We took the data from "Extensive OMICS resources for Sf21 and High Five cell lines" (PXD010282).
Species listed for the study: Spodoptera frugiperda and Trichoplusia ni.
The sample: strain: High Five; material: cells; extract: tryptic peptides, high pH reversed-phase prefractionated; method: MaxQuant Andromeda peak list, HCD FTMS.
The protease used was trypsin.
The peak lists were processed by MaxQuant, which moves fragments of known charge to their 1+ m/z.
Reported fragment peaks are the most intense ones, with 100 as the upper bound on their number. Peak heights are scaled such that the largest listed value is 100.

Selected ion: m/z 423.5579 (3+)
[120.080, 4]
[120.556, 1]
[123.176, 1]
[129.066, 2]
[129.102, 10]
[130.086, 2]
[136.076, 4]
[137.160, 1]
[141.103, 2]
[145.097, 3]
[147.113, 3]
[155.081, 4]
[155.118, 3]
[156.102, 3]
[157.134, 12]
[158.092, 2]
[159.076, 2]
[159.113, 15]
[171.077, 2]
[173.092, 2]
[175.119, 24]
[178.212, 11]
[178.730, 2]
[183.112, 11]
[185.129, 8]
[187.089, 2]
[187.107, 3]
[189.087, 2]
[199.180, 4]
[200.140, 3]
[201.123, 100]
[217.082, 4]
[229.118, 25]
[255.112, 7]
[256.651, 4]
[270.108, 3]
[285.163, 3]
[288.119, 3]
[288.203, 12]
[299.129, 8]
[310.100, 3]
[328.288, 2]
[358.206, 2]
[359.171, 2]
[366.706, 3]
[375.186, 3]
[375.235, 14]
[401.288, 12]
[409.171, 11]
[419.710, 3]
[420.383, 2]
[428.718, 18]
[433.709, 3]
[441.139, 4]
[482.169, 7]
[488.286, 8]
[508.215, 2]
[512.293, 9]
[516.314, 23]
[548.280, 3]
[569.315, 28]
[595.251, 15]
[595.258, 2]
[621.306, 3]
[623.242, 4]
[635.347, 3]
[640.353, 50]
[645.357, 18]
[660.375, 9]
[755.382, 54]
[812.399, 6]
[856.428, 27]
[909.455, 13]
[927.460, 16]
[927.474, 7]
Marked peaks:
m/z 175.12: y1
m/z 288.20: y2
m/z 375.24: y3
m/z 512.29: y4
m/z 256.65: y4 2+
m/z 569.32: y5
m/z 285.16: y5 2+
m/z 640.35: y6
m/z 755.38: y7
m/z 856.43: y8
m/z 428.72: y8 2+
m/z 927.46: y9
m/z 229.12: b2
m/z 158.09: y1-NH3
m/z 358.21: y3-NH3
m/z 419.71: y8-H2O 2+
m/z 909.46: y9-H2O
m/z 201.12: a2
m/z 129.07: internal AG
m/z 145.10: internal AT-CO
m/z 155.08: internal AT-H2O
m/z 157.13: internal LA-CO
m/z 173.09: internal AT
m/z 185.13: internal LA
m/z 189.09: internal TD-CO
m/z 217.08: internal TD
m/z 270.11: internal ATD-H2O
m/z 288.12: internal ATD
Rank 1: DLLATDAGHSLR
ID confidence: high
Chemical formula: C53H89N17O19; Monoisotopic mass: 1267.6521 Da; Matched intensity: 63%; Bond coverage: 10 of 11; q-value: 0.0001